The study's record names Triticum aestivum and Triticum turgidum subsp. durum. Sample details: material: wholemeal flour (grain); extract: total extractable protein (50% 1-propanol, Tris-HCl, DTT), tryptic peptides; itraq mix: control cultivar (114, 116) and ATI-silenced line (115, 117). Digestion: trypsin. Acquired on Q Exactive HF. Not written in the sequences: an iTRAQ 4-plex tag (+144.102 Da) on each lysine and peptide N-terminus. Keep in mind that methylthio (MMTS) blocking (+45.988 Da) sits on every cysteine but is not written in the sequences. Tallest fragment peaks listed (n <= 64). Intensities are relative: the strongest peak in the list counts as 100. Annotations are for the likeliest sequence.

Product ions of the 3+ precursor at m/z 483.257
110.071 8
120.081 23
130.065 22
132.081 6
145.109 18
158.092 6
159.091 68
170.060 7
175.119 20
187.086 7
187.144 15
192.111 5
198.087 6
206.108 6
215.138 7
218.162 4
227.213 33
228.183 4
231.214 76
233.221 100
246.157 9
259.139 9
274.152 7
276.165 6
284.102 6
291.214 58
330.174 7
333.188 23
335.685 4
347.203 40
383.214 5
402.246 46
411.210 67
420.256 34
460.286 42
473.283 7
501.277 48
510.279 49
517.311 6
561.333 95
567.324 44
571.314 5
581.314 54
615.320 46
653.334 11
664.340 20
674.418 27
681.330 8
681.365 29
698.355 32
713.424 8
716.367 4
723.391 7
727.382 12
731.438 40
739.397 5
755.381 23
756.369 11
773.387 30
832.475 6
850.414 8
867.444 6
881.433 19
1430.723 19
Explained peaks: [(110.071, "imm H"), (120.081, "imm F"), (145.109, "cleaved tag"), (159.091, "imm W"), (206.108, "b2^2"), (246.157, "a1"), (274.152, "b1"), (291.214, "y1"), (383.214, "a2"), (402.246, "y2-H2O"), (411.210, "b2"), (420.256, "y2"), (510.279, "b3"), (567.324, "y3"), (581.314, "b4"), (664.340, "y4-NH3"), (681.365, "y4"), (850.414, "y5-NH3"), (867.444, "y5"), (881.433, "b6")]
Leading candidate: EHVAWNFEK
P(correct): 99%
Modified residues: only the fixed ones
Formula: C62[13C]6H98N16[15N]2O17
Monoisotopic mass: 1446.7499 Da
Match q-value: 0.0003
Further peaks fit a co-eluting peptide: TSPANTGLTLATR/3 at m/z 482.94, with y1 175.119, y2 276.165, b2 333.188, y3 347.203, y4 460.286, b4 501.277, y5 561.333, b5 615.320, y6 674.418, b6 716.367, y7 731.438, b7 773.387